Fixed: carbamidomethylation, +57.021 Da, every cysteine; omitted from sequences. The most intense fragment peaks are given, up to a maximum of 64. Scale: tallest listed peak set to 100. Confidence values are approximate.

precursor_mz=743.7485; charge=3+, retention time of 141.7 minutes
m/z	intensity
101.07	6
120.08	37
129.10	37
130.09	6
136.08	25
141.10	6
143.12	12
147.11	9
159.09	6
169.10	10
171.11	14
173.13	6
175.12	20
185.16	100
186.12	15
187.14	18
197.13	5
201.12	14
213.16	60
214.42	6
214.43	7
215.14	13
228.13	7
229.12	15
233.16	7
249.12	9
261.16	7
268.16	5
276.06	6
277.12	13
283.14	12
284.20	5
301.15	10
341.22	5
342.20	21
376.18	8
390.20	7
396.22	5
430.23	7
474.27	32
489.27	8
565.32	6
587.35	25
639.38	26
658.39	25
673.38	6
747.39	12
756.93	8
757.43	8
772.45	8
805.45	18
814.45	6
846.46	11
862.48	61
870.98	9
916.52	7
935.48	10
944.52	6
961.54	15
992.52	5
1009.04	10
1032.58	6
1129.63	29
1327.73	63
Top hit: LVEFLDGKPTPAVGFALGIER 0.80; alternatively LVEFLDGKPTPAVGFAIGIER 0.20
I/L variants: identical fragment masses.
Labelled peaks (best match):
185.16  a2+
1327.73  y13+
862.48  y8+
213.16  b2+
120.08  immonium F
474.27  y4+
1129.63  y11+
658.39  y6+
587.35  y5+
342.20  b3+
175.12  y1+
805.45  y7+
186.12  GK internal
961.54  y9+
229.12  VE internal
201.12  VE-CO internal
171.11  AV internal
277.12  EF internal
143.12  AV-CO internal
1009.04  y19++
301.15  DGK internal
169.10  PA internal
870.98  y17++
249.12  EF-CO internal
489.27  b4+
757.43  y15++ M+1
756.93  y15++
376.18  VEF internal
228.13  AVG internal
261.16  FL internal
390.20  EFL internal
233.16  FL-CO internal
1032.58  y10+
565.32  y11++
944.52  y18++
141.10  PA-CO internal
814.45  y16++
268.16  PAV internal
284.20  LGI internal

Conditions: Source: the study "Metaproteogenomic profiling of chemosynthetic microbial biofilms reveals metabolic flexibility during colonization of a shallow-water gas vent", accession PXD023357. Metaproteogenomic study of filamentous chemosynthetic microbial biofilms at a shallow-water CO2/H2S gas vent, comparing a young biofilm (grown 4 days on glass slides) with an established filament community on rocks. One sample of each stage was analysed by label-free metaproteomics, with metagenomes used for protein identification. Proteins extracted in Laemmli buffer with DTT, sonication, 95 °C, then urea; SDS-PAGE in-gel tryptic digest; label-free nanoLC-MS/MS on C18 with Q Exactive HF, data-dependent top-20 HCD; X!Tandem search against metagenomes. Sample details: organism: microbial mat metagenome (Epsilon- and Gammaproteobacteria); material: filamentous microbial biofilm; setting: shallow-water marine gas vent, about 3 m depth; extract: total protein, Laemmli buffer and urea, in-gel trypsin digest; method: label-free nanoLC-MS/MS, C18, Q Exactive HF, data-dependent acquisition. The digestion used trypsin.